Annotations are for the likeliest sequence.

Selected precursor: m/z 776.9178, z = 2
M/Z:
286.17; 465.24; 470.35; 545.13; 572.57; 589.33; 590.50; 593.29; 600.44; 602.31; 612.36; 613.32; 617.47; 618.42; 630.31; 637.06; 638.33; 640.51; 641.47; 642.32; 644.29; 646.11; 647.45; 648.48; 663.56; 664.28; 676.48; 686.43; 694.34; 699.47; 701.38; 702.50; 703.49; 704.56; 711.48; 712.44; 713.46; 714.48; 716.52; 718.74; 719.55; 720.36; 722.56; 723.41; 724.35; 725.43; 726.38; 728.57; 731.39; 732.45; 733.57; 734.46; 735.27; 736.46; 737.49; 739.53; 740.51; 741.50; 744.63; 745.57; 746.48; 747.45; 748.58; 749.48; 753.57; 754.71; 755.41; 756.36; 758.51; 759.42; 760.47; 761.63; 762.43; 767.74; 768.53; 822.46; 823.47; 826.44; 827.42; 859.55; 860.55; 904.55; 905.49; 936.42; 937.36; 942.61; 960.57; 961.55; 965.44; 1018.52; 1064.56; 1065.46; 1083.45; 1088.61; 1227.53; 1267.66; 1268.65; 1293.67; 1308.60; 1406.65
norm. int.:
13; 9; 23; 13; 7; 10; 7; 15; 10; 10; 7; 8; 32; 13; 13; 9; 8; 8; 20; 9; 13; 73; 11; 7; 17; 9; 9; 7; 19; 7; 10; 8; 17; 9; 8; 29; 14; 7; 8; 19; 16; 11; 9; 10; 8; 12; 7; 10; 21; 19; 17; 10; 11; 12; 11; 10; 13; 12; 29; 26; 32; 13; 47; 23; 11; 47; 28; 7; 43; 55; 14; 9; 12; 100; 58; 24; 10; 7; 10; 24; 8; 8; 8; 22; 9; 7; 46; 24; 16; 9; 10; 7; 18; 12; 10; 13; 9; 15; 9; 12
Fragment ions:
  767.74 precursor-H2O(2+)
  960.57 y8
  746.48 y6
  617.47 y5
  961.55 y8 isotope
  859.55 y7
  470.35 y4
  936.42 b8
  694.34 b6
  1083.45 b9
  1293.67 b11
  593.29 b5
  747.45 y6 isotope
  618.42 y5 isotope
  1406.65 b12
  1088.61 y9
  600.44 y5-NH3
  937.36 b8 isotope
  465.24 b4
  860.55 y7 isotope
  942.61 y8-H2O
Proposed peptide: DSFDKTIEFPILK - 0.99
Modified residues: none
Molecular formula: C73H113N15O22
Calculated mass: 1551.8185 Da
Error: +1.7 ppm
Share of listed intensity explained: 28%
Bonds covered: 8 of 12
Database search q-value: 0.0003
Observed mass: 1551.821 Da
Order not shown by the fragments: D1-D4, P10-I11

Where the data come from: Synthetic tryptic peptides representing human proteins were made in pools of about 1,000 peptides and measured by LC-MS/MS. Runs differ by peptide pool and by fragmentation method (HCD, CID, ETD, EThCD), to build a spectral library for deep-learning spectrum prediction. Setup: Orbitrap Fusion ETD, CID. Fragment masses are of low resolution, good to about 0.5 m/z. Origin: chemical peptide synthesis.